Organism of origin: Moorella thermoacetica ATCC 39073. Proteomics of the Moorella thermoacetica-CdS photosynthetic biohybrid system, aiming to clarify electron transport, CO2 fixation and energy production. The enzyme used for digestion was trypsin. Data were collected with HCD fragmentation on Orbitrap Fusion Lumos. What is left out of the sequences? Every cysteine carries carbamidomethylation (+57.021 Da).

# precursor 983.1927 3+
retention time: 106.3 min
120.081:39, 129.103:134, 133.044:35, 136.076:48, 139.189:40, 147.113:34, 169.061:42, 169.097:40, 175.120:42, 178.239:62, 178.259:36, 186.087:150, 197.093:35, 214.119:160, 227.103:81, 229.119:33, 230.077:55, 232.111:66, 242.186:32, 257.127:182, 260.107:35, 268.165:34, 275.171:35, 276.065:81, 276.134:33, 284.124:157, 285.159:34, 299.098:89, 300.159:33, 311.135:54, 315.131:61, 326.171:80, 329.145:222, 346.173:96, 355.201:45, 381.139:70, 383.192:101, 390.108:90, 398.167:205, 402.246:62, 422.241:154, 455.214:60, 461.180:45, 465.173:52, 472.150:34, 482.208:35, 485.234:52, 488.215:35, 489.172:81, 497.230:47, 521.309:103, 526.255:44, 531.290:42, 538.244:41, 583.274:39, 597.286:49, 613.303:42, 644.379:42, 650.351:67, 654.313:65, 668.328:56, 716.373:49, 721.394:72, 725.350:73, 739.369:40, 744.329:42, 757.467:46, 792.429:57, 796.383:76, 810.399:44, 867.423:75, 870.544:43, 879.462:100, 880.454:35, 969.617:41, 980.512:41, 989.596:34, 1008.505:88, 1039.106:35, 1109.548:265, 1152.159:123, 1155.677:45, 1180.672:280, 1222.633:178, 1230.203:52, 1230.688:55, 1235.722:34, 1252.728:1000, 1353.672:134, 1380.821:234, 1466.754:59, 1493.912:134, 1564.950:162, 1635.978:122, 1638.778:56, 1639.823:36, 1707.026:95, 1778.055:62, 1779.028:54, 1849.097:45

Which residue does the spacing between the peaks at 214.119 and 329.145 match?
The residue mass of aspartate (D) is 115.027, which matches the gap of 115.026.

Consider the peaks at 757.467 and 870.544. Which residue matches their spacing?
The residue matching the gap of 113.077 is leucine or isoleucine (L/I), residue mass 113.084.

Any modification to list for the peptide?
Nope.

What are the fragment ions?
Imm-C(cam) (133.044) | y1 (175.120) | b2-NH3 (197.093) | b2 (214.119) | internal GPE (284.124) | internal AAAA (285.159) | internal VEA (300.159) | b3-H2O (311.135) | internal PEV (326.171) | b3 (329.145) | internal VGPE (383.192) | internal NDC (390.108) | y3 (402.246) | internal PEVE (455.214) | a4 (461.180) | b4-NH3 (472.150) | b4 (489.172) | internal PEVEA (526.255) | y4 (531.290) | internal PEVEAA (597.286) | y5 (644.379) | y6 (757.467) | y7 (870.544) | y8 (969.617) | y20(2+) (1039.106) | y22(2+) (1152.159) | y10 (1155.677) | y23(2+) (1180.672) | y24(2+) (1230.203) | y11-NH3 (1235.722) | y11 (1252.728) | y12 (1380.821) | y13 (1493.912) | y14 (1564.950) | y15 (1635.978) | y16 (1707.026) | y17 (1778.055) | y18 (1849.097)

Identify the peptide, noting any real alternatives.
VNDCVGPEVEAAAAALKPGEVLLLENLR - 99%
Probable second peptide in the scan: GQAAGDLMITESAAEVFQK (2+), giving y1 (147.113) | b2 (186.087) | b3 (257.127) | y2 (275.171) | y3 (422.241) | y4 (521.309) | y5 (650.351) | y6 (721.394) | y7 (792.429) | y8 (879.462) | y9 (1008.505) | y10 (1109.548) | y11 (1222.633) | y12 (1353.672) | y13 (1466.754)